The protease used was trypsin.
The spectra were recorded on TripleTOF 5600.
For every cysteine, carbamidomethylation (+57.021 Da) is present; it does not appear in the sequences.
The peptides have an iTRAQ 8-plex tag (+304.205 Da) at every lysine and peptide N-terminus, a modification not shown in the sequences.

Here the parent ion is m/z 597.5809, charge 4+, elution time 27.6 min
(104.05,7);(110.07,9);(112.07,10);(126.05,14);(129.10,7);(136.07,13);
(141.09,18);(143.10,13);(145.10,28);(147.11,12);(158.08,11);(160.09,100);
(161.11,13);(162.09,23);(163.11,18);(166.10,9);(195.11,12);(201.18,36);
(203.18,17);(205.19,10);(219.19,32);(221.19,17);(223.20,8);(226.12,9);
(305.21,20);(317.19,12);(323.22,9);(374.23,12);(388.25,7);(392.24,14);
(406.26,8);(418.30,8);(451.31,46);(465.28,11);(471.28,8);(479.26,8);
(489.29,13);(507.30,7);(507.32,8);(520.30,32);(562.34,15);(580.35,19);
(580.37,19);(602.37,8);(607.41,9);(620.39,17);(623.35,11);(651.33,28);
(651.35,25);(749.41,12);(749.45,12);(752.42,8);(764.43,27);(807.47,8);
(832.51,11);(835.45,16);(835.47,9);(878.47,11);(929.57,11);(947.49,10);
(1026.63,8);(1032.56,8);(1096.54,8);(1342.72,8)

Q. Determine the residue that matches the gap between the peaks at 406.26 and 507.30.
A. gap=101.04; residue=threonine (T); residue mass=101.05

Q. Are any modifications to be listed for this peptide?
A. None.

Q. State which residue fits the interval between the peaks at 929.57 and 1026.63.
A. Observed 97.06, residue mass 97.05, matched to proline (P).

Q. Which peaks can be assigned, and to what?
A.
451.31  y1 +K
607.41  y3 +GV
832.51  y5 +PQ
929.57  y6 +P
465.28  y6^2+
1026.63  y7 +P
562.34  y8^2+ +P
406.26  b1 +T
507.30  b2 +T
620.39  b3 +I
749.45  b4 +E
878.47  b5 +E
489.29  b2-18
602.37  b3-18
947.49  b6-18
104.05  M immonium

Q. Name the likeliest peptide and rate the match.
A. TTIEESAMPPPPPQGVK - 99%